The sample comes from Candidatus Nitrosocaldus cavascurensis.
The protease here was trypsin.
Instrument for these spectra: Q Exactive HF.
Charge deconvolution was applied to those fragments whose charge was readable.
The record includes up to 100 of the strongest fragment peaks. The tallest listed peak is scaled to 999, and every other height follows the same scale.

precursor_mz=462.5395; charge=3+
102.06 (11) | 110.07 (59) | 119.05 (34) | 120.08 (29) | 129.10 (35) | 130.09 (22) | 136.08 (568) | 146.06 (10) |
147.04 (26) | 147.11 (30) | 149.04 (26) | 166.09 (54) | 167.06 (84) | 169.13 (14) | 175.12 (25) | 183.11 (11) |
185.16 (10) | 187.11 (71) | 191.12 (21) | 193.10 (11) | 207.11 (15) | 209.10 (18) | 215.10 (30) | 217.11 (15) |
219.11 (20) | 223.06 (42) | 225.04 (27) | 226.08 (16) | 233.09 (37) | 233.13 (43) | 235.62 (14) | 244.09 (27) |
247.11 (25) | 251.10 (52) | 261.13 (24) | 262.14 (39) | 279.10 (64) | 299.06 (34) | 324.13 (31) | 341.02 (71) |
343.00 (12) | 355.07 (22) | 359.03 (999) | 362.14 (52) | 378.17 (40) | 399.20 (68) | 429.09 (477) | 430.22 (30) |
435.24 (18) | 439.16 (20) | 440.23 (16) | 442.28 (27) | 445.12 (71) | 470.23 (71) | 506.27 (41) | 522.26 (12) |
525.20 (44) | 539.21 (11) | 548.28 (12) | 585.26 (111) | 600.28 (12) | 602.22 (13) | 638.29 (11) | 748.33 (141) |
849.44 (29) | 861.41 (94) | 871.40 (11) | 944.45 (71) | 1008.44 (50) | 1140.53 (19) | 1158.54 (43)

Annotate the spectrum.
mz,ion
136.08,imm Y
748.33,y6+
585.26,y5+
861.41,y7+
470.23,y4+
944.45,y8-CH4SO+
399.20,y3+
279.10,b2+
110.07,imm H
362.14,internal DVM(ox)
251.10,a2+
1008.44,y8+
525.20,b4+
1158.54,y10-CH4SO+
378.17,b3+
262.14,y2+
129.10,y1-H2O+
324.13,internal DAH
147.11,y1+
130.09,y1-NH3+
439.16,internal DAHD
235.62,y4++
638.29,b5+
539.21,internal M(ox)LYD

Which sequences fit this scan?
YDVM(ox)LYDAHDK
Posterior probability: 0.99

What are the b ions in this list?
b2, b3, b4 and b5.

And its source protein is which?
Putative S-layer domain protein (NCAV_1577, A0A2K5ASX3), residues 386 to 396.

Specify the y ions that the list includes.
y1, y2, y3, y4, y5, y6, y7 and y8.

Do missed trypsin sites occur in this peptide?
None were missed.